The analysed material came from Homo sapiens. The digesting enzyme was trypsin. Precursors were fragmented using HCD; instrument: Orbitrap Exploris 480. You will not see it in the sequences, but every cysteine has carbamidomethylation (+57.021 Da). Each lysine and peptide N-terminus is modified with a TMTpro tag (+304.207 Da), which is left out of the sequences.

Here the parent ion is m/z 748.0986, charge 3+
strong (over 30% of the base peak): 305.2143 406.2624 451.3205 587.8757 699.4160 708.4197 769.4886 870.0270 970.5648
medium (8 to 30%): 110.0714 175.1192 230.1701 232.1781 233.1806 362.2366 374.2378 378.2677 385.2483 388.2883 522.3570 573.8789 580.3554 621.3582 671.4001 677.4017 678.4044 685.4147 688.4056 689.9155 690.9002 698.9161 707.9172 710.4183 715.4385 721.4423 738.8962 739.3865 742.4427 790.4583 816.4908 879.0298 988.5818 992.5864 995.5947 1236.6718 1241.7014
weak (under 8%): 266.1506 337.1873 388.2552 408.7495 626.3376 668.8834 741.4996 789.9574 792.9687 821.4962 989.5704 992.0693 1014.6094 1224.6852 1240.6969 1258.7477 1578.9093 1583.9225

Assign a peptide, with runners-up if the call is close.
* TPPAAKPGS[Phospho]PQAK - 99%

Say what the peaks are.
451.32 (y1) | 522.36 (y2) | 374.24 (y4^2) | 406.26 (b1) | 671.40 (b4) | 742.44 (b5) | 587.88 (b6^2) | 816.49 (y5-H3PO4) | 408.75 (y5-H3PO4^2) | 970.56 (y7-H3PO4) | 821.50 (y11-H3PO4^2) | 870.03 (y12-H3PO4^2) | 378.27 (a1) | 715.44 (p-H3PO4^3) | 266.15 (int. PPA) | 337.19 (int. PPAA) | 769.49 (int. PPAAK) | 305.21 (intact tag)